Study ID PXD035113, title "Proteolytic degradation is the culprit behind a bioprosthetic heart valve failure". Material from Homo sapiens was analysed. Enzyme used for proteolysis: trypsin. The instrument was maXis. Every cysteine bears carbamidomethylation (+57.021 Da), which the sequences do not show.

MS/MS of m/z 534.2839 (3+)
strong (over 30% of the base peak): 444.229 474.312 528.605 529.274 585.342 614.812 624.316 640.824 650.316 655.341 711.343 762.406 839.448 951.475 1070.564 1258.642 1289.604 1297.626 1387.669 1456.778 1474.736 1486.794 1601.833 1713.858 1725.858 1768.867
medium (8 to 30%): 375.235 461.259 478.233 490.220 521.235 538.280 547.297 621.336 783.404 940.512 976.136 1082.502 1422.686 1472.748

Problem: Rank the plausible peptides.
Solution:
- KYN(deam)ELLKSYQWK, probability 0.95

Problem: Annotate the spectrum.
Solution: y6 (839.448), y5 (711.343), y10²⁺ (655.341), b6 (762.406), y3-NH3 (444.229), p-NH3³⁺ (528.605), y4 (624.316), y3 (461.259), y11 (1472.748)

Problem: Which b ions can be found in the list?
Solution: b6.

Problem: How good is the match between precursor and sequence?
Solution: Calc. m/z 534.2838, error +0.1 ppm.

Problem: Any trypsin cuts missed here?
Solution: Missed cleavages: 2; C-terminal to K1 and K7.

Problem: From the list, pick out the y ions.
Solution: y3, y4, y5, y6, y10 and y11.